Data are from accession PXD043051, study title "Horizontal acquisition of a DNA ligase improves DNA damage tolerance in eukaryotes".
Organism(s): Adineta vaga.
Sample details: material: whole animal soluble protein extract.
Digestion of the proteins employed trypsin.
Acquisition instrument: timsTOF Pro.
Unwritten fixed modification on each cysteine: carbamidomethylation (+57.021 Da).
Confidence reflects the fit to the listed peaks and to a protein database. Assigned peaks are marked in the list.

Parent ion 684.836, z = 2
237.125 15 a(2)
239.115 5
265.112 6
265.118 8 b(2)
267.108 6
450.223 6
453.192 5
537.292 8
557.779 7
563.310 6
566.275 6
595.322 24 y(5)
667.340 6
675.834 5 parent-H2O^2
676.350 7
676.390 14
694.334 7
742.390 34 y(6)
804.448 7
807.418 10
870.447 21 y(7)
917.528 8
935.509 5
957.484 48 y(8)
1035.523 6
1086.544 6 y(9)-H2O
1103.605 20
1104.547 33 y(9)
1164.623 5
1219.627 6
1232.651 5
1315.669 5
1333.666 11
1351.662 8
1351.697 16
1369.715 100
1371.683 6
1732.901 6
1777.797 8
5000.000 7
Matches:
  TYFSQFGYVTR (prob. 0.99)
Molecular formula: C65H89N15O18
Theoretical neutral mass: 1367.6510 Da
Cleavages seen: 5 of 10
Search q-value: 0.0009
Protein: RRM domain-containing protein (BJG266_LOCUS13074, A0A818UZI5)
Order not shown by the fragments: T1-Y2, G7-R11